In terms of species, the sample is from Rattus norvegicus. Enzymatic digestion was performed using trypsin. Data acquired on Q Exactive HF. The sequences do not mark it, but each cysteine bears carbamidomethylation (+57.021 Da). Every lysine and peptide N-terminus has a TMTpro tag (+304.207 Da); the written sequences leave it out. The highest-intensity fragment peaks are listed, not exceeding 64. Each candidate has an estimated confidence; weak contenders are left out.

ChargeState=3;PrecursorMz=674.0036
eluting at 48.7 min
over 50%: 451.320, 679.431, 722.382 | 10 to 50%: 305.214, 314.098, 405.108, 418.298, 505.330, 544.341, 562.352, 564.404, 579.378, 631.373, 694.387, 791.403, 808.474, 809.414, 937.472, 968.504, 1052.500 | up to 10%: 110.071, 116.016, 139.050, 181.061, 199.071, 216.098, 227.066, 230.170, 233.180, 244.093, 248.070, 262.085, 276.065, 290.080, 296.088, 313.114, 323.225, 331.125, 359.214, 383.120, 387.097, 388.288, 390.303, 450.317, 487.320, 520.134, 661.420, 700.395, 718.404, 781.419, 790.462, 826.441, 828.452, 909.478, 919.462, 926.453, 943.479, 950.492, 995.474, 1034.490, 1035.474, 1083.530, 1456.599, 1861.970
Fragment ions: {"451.320": "y(1) +K", "564.404": "y(2) +L", "679.431": "y(3) +D", "808.474": "y(4) +E", "968.504": "y(5) +C", "1083.530": "y(6) +D", "418.298": "b(1) +L", "505.330": "b(2) +S", "562.352": "b(3) +G", "722.382": "b(4) +C", "809.414": "b(5) +S", "937.472": "b(6) +Q", "1052.500": "b(7) +D", "1456.599": "b(10) +CED", "661.420": "y(3)-18", "790.462": "y(4)-18", "950.492": "y(5)-18", "487.320": "b(2)-18", "544.341": "b(3)-18", "791.403": "b(5)-18", "919.462": "b(6)-18", "1034.490": "b(7)-18", "1035.474": "b(7)-17", "390.303": "a(1)", "694.387": "a(4)", "781.419": "a(5)", "909.478": "a(6)", "216.098": "int SQ", "244.093": "int QD", "248.070": "int CS", "262.085": "int CE-28", "276.065": "int DC", "290.080": "int CE", "313.114": "int SQD-18", "331.125": "int SQD", "387.097": "int DCE-18", "405.108": "int DCE", "520.134": "int DCED", "305.214": "tag ion"}
Matches:
#1 LSGCSQDCEDLK	99%
PTMs: only the fixed ones
Calculated mass: 2018.9898 Da
Precursor mass error: -0.4 ppm
Intensity explained: 82%
Cleavages seen: 11 of 11
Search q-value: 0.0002
Protein: Prolow-density lipoprotein receptor-related protein 1 (Lrp1, G3V928)
Species: Rattus norvegicus
Neutral mass: 2018.989 Da